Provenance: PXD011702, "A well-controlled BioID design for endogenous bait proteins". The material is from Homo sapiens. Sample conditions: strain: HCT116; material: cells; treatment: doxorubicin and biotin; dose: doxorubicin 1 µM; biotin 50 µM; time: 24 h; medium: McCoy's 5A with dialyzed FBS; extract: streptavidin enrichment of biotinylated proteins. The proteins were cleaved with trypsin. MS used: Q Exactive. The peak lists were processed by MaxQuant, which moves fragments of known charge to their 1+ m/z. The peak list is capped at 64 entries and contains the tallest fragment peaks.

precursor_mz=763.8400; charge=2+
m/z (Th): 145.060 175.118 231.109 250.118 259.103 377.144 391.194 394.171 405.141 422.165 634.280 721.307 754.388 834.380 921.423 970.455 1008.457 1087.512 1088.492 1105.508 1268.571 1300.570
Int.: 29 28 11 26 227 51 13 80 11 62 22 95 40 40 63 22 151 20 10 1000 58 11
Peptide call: SGNYPSSLSNETDR (99%)
Modified residues: none
Formula: C61H95N19O27
Calculated monoisotopic mass: 1525.6645 Da
Mass error: +0.6 ppm
Bonds covered: 9 of 13
Protein match: LanC-like protein 2 (LANCL2, Q9NS86)
Species: Homo sapiens
Precursor neutral mass: 1525.665 Da
Order taken from the database: S1-G2, S7-L8, N10-E11, T12-D13
What each peak is:
y10: 1105.508
b3: 259.103
y9: 1008.457
y6: 721.307
a4: 394.171
y8: 921.423
b4: 422.165
y11: 1268.571
b2: 145.060
y1: 175.118
y5: 634.280
y3: 391.194
a3: 231.109
b4-NH3: 405.141